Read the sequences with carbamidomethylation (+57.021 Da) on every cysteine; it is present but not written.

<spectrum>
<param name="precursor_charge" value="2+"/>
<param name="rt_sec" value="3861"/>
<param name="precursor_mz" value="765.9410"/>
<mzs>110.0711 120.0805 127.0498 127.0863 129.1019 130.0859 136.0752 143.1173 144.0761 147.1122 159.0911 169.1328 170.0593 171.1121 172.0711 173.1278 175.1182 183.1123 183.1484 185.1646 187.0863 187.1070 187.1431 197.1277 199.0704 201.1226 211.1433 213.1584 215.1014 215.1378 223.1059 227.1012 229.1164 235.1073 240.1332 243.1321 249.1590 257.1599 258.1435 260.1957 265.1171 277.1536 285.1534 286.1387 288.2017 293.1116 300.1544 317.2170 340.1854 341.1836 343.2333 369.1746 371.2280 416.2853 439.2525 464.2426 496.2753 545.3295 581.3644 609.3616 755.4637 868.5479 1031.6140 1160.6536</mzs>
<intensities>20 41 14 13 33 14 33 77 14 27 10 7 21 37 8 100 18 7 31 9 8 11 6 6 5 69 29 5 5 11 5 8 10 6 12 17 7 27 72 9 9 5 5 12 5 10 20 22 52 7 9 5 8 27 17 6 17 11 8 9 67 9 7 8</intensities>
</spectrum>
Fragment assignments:
y_1	147.11
y_2	260.20
y_3	317.22
y_4	416.29
y_5	545.33
y_7	755.46
y_8	868.55
y_9	1031.61
y_10	1160.65
b_2	201.12
b_3	258.14
b_4	371.23
y_1-H2O	129.10
y_1-NH3	130.09
b_2-H2O	183.11
b_3-H2O	240.13
a_2	173.13
a_4	343.23
internal LG-CO	143.12
internal LG	171.11
internal IP-CO	183.15
internal IP	211.14
internal IE-CO	215.14
internal EV	229.12
internal IE	243.13
internal YI-CO	249.16
internal EY-CO	265.12
internal YI	277.15
internal EVG	286.14
internal EY	293.11
internal GIE	300.15
internal PLE	340.19
internal PLEV	439.25
internal PLEVG	496.28
internal PLEVGI	609.36
Y immonium	136.08
Candidates, best first:
- SLGIEYIPLEVGIK - 0.99
Calculated mass: 1529.8705 Da | Bonds covered: 11 of 13 | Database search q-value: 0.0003 | Measured neutral mass: 1529.867 Da | Residues the ladder does not order: S1-L2, P8-L9

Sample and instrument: Digested with trypsin. For these spectra the fragmentation method was HCD.